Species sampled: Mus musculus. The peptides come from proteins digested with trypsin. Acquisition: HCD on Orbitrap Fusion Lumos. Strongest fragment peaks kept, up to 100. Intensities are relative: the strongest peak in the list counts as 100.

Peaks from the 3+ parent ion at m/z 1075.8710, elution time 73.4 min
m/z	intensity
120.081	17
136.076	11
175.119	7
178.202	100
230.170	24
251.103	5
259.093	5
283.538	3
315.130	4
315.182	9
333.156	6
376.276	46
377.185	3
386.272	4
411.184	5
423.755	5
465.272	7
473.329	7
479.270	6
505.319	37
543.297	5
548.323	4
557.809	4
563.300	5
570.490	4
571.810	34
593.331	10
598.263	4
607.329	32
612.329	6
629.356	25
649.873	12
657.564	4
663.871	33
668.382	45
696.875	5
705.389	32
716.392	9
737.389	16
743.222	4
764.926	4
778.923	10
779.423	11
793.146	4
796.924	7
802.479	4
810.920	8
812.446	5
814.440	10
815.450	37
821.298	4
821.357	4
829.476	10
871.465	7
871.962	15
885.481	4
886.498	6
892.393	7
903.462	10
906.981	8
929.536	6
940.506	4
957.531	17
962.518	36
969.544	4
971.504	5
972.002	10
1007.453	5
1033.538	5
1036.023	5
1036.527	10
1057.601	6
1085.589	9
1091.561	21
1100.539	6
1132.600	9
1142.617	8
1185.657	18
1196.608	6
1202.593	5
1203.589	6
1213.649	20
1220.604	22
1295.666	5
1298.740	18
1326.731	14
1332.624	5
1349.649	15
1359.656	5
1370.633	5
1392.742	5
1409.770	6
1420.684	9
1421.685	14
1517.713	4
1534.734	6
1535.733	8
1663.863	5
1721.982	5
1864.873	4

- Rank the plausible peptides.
  #1 [TMT6plex]-RQDSLQQGALM[Oxidation]FANAEEEFFYEK[TMT6plex] [high]

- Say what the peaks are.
  y1 376.276, y3 668.382, y2 505.319, y4 815.450, y5 962.518, b8++ 571.810, b10++ 663.871, b9++ 607.329, b3 629.356, intact tag 230.170, y7 1220.604, y6 1091.561, b9 1213.649, a10 1298.740, a9 1185.657, immonium F 120.081, b6 957.531, b11++ 737.389, y8 1349.649, y9 iso1 1421.685, b10 1326.731, immonium Y 136.076, b14++ 903.462, b5 829.476, b4 716.392, b7 1085.589, b3++ 315.182, y9 1420.684, b12++ 810.920, b8 1142.617, y10 iso1 1535.733, y10 1534.734, a7 1057.601, int(FAN) 333.156, b11-CH4SO 1409.770, b3-NH3 612.329, a6 929.536, b6++ 479.270, y7-H2O iso1 1203.589, y7-H2O 1202.593, b5-NH3 812.446, y8-NH3 1332.624, b7++ 543.297, b8-NH3++ 563.300, int(EE) 259.093, y10-NH3 1517.713, b1 386.272, b6-NH3 940.506, int(NAE) 315.130

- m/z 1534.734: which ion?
  The ion observed at m/z 1534.734 is y10. It represents the last 10 residues (NAEEEFFYEK), charge 1+.

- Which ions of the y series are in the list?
  y1, y2, y3, y4, y5, y6, y7, y8, y9 and y10.

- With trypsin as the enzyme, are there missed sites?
  The chain stayed uncut after R1, which makes 1.